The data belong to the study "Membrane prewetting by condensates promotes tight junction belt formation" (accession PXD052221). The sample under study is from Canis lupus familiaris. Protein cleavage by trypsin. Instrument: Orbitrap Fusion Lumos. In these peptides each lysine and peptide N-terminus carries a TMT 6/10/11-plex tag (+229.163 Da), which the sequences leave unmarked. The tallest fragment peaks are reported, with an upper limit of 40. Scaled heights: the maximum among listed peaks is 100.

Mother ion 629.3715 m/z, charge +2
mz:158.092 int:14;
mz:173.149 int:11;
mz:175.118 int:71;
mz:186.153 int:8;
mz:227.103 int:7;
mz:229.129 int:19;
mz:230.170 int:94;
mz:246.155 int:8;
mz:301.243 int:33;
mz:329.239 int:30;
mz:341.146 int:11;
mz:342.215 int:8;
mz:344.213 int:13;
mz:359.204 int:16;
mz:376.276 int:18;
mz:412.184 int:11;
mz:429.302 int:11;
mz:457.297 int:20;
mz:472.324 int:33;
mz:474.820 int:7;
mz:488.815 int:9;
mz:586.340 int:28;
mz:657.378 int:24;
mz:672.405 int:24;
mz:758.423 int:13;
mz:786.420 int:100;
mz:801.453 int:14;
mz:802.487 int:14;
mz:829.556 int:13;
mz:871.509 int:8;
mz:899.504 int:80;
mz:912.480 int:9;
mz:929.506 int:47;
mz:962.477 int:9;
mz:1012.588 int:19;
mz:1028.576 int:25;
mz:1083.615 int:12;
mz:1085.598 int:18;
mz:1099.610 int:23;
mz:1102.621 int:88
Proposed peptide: VQEAELLAR (confident)
Formula: C52[13C]4H97N14[15N]O17
Error: -0.6 ppm
Backbone bonds with an ion: 8 of 8
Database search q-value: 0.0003
Neutral mass: 1256.728 Da
Residues whose order the peaks leave open: none
Peak annotations: [(158.092, "y1-NH3"), (175.118, "y1"), (229.129, "y2-NH3"), (230.170, "whole tag"), (246.155, "y2"), (301.243, "a1"), (329.239, "b1"), (342.215, "y3-NH3"), (429.302, "a2"), (457.297, "b2"), (472.324, "y4"), (586.340, "b3"), (657.378, "b4"), (672.405, "y6"), (758.423, "a5"), (786.420, "b5"), (801.453, "y7"), (871.509, "a6"), (899.504, "b6"), (912.480, "y8-NH3"), (929.506, "y8"), (1012.588, "b7")]